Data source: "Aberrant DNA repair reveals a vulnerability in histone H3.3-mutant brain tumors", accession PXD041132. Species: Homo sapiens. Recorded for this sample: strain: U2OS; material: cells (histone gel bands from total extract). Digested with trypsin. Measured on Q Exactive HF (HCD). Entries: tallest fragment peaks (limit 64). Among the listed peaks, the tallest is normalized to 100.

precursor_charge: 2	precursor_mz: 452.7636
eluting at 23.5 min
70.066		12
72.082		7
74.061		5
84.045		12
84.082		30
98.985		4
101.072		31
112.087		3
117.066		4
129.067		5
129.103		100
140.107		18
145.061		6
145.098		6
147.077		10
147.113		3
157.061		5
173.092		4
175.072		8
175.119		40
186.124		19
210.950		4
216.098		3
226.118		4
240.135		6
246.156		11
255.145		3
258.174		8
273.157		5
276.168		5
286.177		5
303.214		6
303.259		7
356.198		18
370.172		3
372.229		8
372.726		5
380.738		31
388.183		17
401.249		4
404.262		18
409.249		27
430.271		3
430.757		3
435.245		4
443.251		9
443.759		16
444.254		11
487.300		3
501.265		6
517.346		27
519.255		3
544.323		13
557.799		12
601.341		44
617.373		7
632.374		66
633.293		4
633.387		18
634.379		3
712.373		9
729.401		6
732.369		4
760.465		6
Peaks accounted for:
175.119: y1 +R
303.214: y2 +K
404.262: y3 +T
517.346: y4 +L
632.374: y5 +D
760.465: y6 +K
380.738: y6^2+
409.249: y7^2+ +G
145.061: b2 +SG
273.157: b3 +K
388.183: b4 +D
501.265: b5 +L
372.229: y6-NH3^2+
255.145: b3-H2O
370.172: b4-H2O
117.066: a2
443.759: p-H2O^2+
444.254: p-NH3^2+
74.061: imm. T
84.082: imm. K-NH3
112.087: imm. R-NH3
Putative peptide: SGKDLTKR (prob. 99%)
Modifications: none | Formula: C37H69N13O13 | Monoisotopic mass: 903.5138 Da | Backbone bonds with an ion: 7 of 7 | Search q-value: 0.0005 | From protein: Protein SET (SET, Q01105) | Position in protein: 175-182 | Taxon: Homo sapiens | Order taken from the database: none